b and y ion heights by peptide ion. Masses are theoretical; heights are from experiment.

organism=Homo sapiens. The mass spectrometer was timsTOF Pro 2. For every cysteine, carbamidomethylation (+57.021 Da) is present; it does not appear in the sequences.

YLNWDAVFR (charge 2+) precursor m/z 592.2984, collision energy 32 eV
277.155	21	b2
322.187	62	y2
492.293	100	y4
607.320	19	y5
793.399	17	y6
907.442	36	y7

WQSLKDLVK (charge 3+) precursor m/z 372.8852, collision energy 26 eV
359.265	51	y3
402.177	49	b3
474.292	91	y4
602.387	100	y5
715.471	93	y6

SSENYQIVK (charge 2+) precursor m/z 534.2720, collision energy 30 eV
359.265	16	y3
418.157	39	b4
487.324	100	y4
650.387	84	y5
764.430	91	y6
893.473	41	y7

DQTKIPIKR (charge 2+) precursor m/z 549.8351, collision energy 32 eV
244.093	58	b2
345.140	40	b3
513.351	100	y4
586.320	21	b5
626.435	18	y5
754.530	40	y6
855.577	61	y7

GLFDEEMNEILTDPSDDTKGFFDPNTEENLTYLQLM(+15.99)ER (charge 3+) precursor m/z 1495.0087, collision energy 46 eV
304.162	100	y2
451.197	47	y3
805.424	20	y6
1178.503	75	b10
1251.554	20	b22++
1488.682	92	y25++
1507.662	22	b13
1653.261	20	y28++

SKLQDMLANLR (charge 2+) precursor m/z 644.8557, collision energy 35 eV
216.134	61	b2
288.203	24	y2
457.277	11	b4
473.283	30	y4
572.304	11	b5
717.408	21	y6
832.435	42	y7
960.493	40	y8
1073.577	100	y9

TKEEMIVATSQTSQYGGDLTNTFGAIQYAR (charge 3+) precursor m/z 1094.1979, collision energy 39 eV
359.193	25	b3
409.219	72	y3
416.218	38	b7++
537.278	44	y4
619.276	36	b5
650.362	54	y5
721.399	16	y6
732.360	39	b6
767.875	97	b14++
778.421	80	y7
792.394	79	y15++
831.428	93	b7
849.406	16	b15++
873.926	84	y16++
902.465	79	b8
906.428	21	b17++
925.489	90	y8
937.955	69	y17++
963.941	16	b18++
1020.483	48	b19++
1026.537	38	y9
1031.995	74	y19++
1071.007	33	b20++
1096.024	16	y20++
1128.028	85	b21++
1139.540	100	y21++
1140.580	38	y10
1178.552	36	b22++
1190.064	18	y22++
1218.604	21	b11
1225.583	61	y23++
1241.627	80	y11
1252.087	16	b23++
1275.117	36	y24++
1316.116	34	b25++
1354.711	20	y12
1372.658	69	b26++
1436.687	18	b27++
1469.738	20	y13
1526.760	20	y14
1534.742	34	b14
1583.781	26	y15

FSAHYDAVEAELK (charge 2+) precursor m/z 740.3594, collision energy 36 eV
260.197	43	y2
389.239	76	y3
443.204	83	b4
460.277	59	y4
589.319	76	y5
606.267	93	b5
688.388	63	y6
721.294	22	b6
759.425	20	y7
792.331	41	b7
874.452	48	y8
891.400	43	b8
1020.442	22	b9
1037.515	100	y9
1091.479	22	b10
1174.574	72	y10
1220.522	87	b11

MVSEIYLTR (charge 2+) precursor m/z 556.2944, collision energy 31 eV
318.148	40	b3
552.314	85	y4
665.398	73	y5
794.441	42	y6
881.473	100	y7
980.541	46	y8